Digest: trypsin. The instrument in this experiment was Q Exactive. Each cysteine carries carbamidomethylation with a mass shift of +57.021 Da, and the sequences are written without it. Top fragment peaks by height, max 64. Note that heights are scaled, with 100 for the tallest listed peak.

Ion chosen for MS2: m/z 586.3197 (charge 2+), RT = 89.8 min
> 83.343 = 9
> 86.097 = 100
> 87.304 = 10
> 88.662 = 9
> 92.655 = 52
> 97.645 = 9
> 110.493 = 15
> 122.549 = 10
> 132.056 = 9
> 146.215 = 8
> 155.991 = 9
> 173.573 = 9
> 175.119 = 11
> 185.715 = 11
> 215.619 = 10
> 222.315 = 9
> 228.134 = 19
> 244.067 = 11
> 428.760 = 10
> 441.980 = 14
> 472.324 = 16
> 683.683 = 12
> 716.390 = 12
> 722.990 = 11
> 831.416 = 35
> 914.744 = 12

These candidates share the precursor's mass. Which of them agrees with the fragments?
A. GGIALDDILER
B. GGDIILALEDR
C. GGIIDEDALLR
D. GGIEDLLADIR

GGIIDEDALLR, labeled C. Tally of matched b and y ions: 2 for A, 2 for B, 5 for C and 2 for D.

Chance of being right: 99%
Ions assigned:
86.097	Imm-L/I
175.119	y1
228.134	b3
472.324	y4
716.390	y6
831.416	y7